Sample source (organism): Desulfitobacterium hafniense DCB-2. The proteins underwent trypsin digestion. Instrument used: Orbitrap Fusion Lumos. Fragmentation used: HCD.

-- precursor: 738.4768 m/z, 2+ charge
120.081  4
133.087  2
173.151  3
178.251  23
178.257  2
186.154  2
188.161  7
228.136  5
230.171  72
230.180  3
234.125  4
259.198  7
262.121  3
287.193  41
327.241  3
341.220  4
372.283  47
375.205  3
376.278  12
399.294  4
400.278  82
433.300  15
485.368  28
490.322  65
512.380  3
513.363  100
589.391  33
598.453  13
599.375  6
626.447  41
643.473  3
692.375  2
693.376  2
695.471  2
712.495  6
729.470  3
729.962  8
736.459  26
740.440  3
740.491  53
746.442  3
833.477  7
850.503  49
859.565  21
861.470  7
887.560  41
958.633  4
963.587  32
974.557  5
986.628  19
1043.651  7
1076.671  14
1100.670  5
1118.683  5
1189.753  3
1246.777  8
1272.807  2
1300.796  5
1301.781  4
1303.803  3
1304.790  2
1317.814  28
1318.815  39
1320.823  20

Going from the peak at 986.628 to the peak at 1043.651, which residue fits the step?
They sit 57.023 apart, and that matches glycine (G) (residue mass 57.021).

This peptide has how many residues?
10 amino acid residues.

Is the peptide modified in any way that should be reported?
Yes. Mods: a TMT 6/10/11-plex tag on the N-terminus and a TMT 6/10/11-plex tag on K10.

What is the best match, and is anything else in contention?
[TMT6plex]-GLLINFVGGK[TMT6plex] (near certain, 99%)

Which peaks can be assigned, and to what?
376.278 [y1], 433.300 [y2], 490.322 [y3], 589.391 [y4], 736.459 [y5], 850.503 [y6], 963.587 [y7], 1076.671 [y8], 1189.753 [y9], 287.193 [b1], 400.278 [b2], 513.363 [b3], 626.447 [b4], 740.491 [b5], 887.560 [b6], 986.628 [b7], 1043.651 [b8], 1100.670 [b9], 833.477 [y6-NH3], 259.198 [a1], 372.283 [a2], 485.368 [a3], 598.453 [a4], 712.495 [a5], 859.565 [a6], 958.633 [a7], 729.470 [precursor-H2O(2+)], 729.962 [precursor-NH3(2+)], 228.136 [internal IN], 234.125 [internal NF-CO], 262.121 [internal NF], 341.220 [internal LIN], 375.205 [internal INF], 120.081 [F immonium], 230.171 [tag ion]

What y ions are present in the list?
y1, y2, y3, y4, y5, y6, y7, y8 and y9.

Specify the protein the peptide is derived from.
Acetylornithine aminotransferase (argD, B8FWV0), residues 360 to 369.

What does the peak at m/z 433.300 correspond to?
Ion y2 is the peak at m/z 433.300: the last 2 residues (GK), charge 1+.